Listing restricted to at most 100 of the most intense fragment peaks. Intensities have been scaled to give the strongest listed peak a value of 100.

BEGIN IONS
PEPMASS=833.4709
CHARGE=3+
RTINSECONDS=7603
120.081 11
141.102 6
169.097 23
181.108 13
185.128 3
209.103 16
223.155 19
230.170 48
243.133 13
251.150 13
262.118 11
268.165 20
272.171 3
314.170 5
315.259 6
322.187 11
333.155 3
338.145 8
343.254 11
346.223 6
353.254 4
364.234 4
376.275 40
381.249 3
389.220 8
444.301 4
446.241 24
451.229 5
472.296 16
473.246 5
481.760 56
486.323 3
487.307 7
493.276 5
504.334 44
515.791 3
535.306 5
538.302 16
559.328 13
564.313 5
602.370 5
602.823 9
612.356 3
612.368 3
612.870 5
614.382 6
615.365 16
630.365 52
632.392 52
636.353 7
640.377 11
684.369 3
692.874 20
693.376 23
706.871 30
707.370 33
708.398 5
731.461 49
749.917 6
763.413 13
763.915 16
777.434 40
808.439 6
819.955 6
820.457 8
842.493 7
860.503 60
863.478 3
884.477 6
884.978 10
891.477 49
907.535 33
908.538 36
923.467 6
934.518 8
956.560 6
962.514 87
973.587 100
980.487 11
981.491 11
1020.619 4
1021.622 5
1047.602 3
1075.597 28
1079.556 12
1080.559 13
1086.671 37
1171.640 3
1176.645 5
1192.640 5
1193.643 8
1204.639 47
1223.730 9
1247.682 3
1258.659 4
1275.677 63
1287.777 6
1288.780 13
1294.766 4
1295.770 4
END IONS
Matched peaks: 120.081 F immonium, 181.108 internal-AH-CO, 185.128 internal-AL, 209.103 internal-AH, 223.155 internal-HI-CO, 230.170 intact tag, 243.133 internal-LE, 251.150 internal-HI, 262.118 internal-FN, 314.170 internal-ALE, 315.259 a1+, 322.187 internal-AHI, 333.155 internal-AFN, 338.145 internal-EAH, 343.254 b1+, 364.234 internal-HII, 376.275 y1+, 444.301 a2+, 446.241 internal-FNAL, 451.229 internal-LEAH, 472.296 b2+, 486.323 y2-H2O+, 493.276 internal-HIIE, 504.334 y2+, 559.328 b3+, 602.370 a4+, 612.356 b4-H2O+, 612.368 y8++, 612.870 y8++ isotope, 614.382 y3-H2O+, 615.365 y3-NH3+, 630.365 b4+, 632.392 y3+, 706.871 b11++, 707.370 b11++ isotope, 731.461 y4+, 763.413 b12++, 763.915 b12++ isotope, 777.434 b5+, 819.955 b13++, 820.457 b13++ isotope, 842.493 y5-H2O+, 860.503 y5+, 863.478 a6+, 884.477 b14++, 884.978 b14++ isotope, 891.477 b6+, 934.518 a7+, 956.560 y6-NH3+, 962.514 b7+, 973.587 y6+, 1047.602 a8+, 1075.597 b8+, 1086.671 y7+, 1176.645 a9+, 1204.639 b9+, 1223.730 y8+, 1247.682 a10+, 1258.659 b10-NH3+, 1275.677 b10+, 1294.766 y9+, 1295.770 y9+ isotope
Proposed peptide: [TMT6plex]-LESAFNALEAHIIEVQQK[TMT6plex] [99%]
Formula: C107[13C]8H186N26[15N]2O33; Theoretical neutral mass: 2497.3946 Da; Backbone bonds with an ion: 17 of 17

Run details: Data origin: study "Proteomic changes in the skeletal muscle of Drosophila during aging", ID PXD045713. Taxonomy: Drosophila melanogaster. Sample conditions: run type: fraction series; strain: w1118; material: thorax (skeletal muscle), male; mixed conditions: age 1 week and 8 weeks; fraction: 2. The proteins were cleaved with trypsin. Recorded with HCD fragmentation (instrument: Orbitrap Fusion).